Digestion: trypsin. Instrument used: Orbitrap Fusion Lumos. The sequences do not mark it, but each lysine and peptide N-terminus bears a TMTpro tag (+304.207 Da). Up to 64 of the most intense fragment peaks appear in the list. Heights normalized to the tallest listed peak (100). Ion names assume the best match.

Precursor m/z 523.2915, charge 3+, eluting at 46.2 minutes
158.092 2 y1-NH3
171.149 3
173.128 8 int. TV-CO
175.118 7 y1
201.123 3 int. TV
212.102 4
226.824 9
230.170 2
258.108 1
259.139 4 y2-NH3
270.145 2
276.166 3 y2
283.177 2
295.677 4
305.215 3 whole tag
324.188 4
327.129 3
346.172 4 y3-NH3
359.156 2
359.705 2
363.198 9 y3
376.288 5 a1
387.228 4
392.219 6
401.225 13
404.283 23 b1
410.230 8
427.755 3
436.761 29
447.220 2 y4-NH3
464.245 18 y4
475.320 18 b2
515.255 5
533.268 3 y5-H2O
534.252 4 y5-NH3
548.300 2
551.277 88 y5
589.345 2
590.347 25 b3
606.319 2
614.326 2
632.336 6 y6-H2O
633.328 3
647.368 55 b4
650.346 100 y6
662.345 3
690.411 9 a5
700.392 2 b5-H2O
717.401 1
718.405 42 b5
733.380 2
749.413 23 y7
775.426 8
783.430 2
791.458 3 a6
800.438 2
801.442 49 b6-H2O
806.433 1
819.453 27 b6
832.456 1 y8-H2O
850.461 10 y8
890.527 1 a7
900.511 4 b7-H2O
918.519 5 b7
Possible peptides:
  VADGATVVSTSTR: 0.99
Elemental formula: C59[13C]7H115N17[15N]2O24 | Error: -0.7 ppm | Explained intensity: 81% | Backbone bonds with an ion: 12 of 12 | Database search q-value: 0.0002 | Order not fixed by the main ion series: none